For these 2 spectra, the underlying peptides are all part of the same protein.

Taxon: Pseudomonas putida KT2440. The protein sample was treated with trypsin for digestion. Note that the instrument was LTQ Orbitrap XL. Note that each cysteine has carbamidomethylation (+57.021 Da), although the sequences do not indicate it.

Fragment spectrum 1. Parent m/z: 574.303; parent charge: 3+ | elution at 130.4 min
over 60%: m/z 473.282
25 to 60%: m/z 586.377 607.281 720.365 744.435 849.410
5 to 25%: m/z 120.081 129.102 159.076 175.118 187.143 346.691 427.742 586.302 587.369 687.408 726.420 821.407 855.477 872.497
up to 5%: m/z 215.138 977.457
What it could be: {"SSRFELEQGTLGQIR": "very strong, 99%"}
Peaks accounted for: 175.118 y1 | 473.282 y4 | 687.408 y6 | 744.435 y7 | 872.497 y8 | 607.281 b5 | 720.365 b6 | 849.410 b7 | 977.457 b8 | 726.420 y7-H2O | 855.477 y8-NH3 | 427.742 y8-H2O++ | 821.407 a7 | 159.076 int. GT | 187.143 int. TL-CO | 215.138 int. TL | 120.081 immonium F

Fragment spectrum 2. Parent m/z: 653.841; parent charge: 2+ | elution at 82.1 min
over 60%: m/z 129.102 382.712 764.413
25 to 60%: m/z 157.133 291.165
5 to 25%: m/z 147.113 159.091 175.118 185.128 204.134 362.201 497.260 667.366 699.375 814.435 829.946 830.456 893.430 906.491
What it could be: {"GRETVSALMASGK": "strong, 90%"}
Peaks accounted for: 147.113 y1 | 204.134 y2 | 291.165 y3 | 362.201 y4 | 814.435 b8 | 129.102 y1-H2O

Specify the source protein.
Glyceraldehyde-3-phosphate dehydrogenase (PP_3443, Q88HB7).

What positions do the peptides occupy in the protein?
SSRFELEQGTLGQIR (158-172), GRETVSALMASGK (241-253).

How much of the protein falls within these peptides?
That is 28 of 539 residues, so 5%.